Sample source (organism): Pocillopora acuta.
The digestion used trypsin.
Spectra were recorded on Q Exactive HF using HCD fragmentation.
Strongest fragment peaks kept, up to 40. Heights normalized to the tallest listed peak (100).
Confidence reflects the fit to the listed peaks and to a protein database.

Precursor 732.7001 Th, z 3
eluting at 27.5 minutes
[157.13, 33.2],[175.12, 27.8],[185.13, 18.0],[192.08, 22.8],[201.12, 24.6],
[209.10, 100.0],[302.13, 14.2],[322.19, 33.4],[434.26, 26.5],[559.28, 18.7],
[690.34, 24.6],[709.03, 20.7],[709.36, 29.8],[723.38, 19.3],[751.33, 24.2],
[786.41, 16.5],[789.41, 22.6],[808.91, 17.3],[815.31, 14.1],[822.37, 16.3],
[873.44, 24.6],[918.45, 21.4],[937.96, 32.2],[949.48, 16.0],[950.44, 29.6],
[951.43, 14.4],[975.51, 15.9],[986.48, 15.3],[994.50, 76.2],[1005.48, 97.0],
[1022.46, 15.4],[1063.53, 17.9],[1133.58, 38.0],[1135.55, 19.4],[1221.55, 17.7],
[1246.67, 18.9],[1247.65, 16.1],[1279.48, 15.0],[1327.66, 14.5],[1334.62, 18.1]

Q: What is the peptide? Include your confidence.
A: AHLEEGNAQLKSEVEELGSR
Certainty: secure, 99%

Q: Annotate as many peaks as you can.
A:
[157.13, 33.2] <unassigned>,[175.12, 27.8] <y(1)>,[185.13, 18.0] <unassigned>,[192.08, 22.8] <unassigned>,[201.12, 24.6] <unassigned>,
[209.10, 100.0] <b(2)>,[302.13, 14.2] <unassigned>,[322.19, 33.4] <b(3)>,[434.26, 26.5] <unassigned>,[559.28, 18.7] <unassigned>,
[690.34, 24.6] <y(6)>,[709.03, 20.7] <y(19)^3>,[709.36, 29.8] <y(19)^3+i>,[723.38, 19.3] <y(13)^2>,[751.33, 24.2] <b(7)>,
[786.41, 16.5] <unassigned>,[789.41, 22.6] <y(7)>,[808.91, 17.3] <y(15)^2>,[815.31, 14.1] <unassigned>,[822.37, 16.3] <b(8)>,
[873.44, 24.6] <y(16)^2>,[918.45, 21.4] <y(8)>,[937.96, 32.2] <y(17)^2>,[949.48, 16.0] <unassigned>,[950.44, 29.6] <unassigned>,
[951.43, 14.4] <unassigned>,[975.51, 15.9] <unassigned>,[986.48, 15.3] <unassigned>,[994.50, 76.2] <y(18)^2>,[1005.48, 97.0] <y(9)>,
[1022.46, 15.4] <unassigned>,[1063.53, 17.9] <unassigned>,[1133.58, 38.0] <y(10)>,[1135.55, 19.4] <unassigned>,[1221.55, 17.7] <unassigned>,
[1246.67, 18.9] <y(11)>,[1247.65, 16.1] <unassigned>,[1279.48, 15.0] <unassigned>,[1327.66, 14.5] <unassigned>,[1334.62, 18.1] <unassigned>